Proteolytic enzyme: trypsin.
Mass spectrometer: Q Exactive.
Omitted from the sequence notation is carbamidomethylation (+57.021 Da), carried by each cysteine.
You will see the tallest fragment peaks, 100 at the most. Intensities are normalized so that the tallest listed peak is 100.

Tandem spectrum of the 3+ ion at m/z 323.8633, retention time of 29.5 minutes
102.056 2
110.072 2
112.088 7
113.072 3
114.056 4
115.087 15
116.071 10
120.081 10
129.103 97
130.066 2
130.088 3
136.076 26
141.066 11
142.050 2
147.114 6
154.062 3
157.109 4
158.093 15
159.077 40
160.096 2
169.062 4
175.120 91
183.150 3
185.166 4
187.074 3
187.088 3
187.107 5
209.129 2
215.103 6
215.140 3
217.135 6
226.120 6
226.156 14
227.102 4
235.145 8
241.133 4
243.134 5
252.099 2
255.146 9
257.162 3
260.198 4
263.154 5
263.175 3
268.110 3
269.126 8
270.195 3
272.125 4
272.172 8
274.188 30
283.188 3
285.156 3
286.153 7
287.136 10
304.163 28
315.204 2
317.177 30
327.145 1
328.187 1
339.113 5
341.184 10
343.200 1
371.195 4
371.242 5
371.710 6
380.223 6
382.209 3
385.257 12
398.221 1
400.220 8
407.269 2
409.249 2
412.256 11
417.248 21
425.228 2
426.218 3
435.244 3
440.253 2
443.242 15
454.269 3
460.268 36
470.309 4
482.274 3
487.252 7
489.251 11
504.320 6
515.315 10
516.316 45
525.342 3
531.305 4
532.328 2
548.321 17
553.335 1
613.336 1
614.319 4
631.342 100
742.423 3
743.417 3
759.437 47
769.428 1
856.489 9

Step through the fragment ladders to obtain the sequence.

The precursor at m/z 323.8633 with charge 3+ has a neutral mass of 968.568 Da.

The y series is read from the C-terminus and starts from water plus a proton (19.018):
y1 175.120: +156.102 = R
y2 304.163: +129.043 = E
y3 417.248: +113.085 = L/I
y4 516.316: +99.068 = V
y5 631.342: +115.026 = D
y6 759.437: +128.095 = K
y7 856.489: +97.052 = P
Intact peptide (MH+) less the final y ion: 113.09 = L/I

b series | from N-terminus | start H+ (1.007):
b? 454.269: +453.262 = a gap, not read here
b? 553.335: +99.066 = V
MH+ less water exceeds the last b ion by 398.23, corresponding to a gap, not read here

LPKDVLER matches; calculated mass 968.565 Da. Caveat: nothing in these steps tells L from I.

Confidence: very strong
Ions assigned: 175.120 -> y1 | 304.163 -> y2 | 417.248 -> y3 | 209.129 -> y3^2+ | 516.316 -> y4 | 631.342 -> y5 | 759.437 -> y6 | 380.223 -> y6^2+ | 856.489 -> y7 | 454.269 -> b4 | 553.335 -> b5 | 157.109 -> y1-18 | 158.093 -> y1-17 | 286.153 -> y2-18 | 287.136 -> y2-17 | 400.220 -> y3-17 | 613.336 -> y5-18 | 614.319 -> y5-17 | 371.710 -> y6-17^2+ | 183.150 -> a2 | 525.342 -> a5 | 328.187 -> internal-DVL | 341.184 -> internal-PKD | 343.200 -> internal-KDV | 440.253 -> internal-PKDV | 102.056 -> immonium E | 112.088 -> immonium R-17